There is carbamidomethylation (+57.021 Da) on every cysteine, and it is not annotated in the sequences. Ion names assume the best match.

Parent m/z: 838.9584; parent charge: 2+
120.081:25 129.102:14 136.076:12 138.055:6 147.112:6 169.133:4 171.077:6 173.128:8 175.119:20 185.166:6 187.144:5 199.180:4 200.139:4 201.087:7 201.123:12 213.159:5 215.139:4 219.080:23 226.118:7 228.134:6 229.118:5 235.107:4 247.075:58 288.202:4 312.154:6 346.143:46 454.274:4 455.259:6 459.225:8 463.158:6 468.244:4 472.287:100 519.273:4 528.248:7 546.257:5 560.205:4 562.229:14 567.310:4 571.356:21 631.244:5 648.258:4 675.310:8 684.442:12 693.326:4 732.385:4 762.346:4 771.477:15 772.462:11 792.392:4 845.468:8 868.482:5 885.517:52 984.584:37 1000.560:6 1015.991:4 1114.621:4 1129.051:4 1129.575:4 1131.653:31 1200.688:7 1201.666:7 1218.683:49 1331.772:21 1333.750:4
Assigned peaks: 175.12: y1, 472.29: y4, 571.36: y5, 684.44: y6, 771.48: y7, 885.52: y8, 984.58: y9, 1131.65: y10, 1218.68: y11, 1331.77: y12, 247.08: b2, 346.14: b3, 459.23: b4, 546.26: b5, 693.33: b6, 792.39: b7, 454.27: y4-H2O, 455.26: y4-NH3, 868.48: y8-NH3, 1114.62: y10-NH3, 1201.67: y11-NH3, 528.25: b5-H2O, 675.31: b6-H2O, 219.08: a2, 173.13: int(LS-CO), 185.17: int(VL-CO), 201.12: int(LS), 213.16: int(VL), 235.11: int(SF), 120.08: imm. F
Best hit: DMVLSFVNSLVPTVR
Confidence in the match: confident, 99%
PTMs: none | Formula: C75H125N19O22S | Bonds covered: 11 of 14 | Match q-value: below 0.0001 | Protein match: DAD domain-containing protein (A0A7M7M662) | Position in protein: 1978-1992 | Species: Nasonia vitripennis | Observed mass: 1675.902 Da | Residues the ladder does not order: D1-M2, P12-V14

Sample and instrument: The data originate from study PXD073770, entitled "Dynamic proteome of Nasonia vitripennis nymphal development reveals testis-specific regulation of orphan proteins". The sample originates from Nasonia vitripennis. Digestion of the proteins employed trypsin. MS instrument: Q Exactive HF.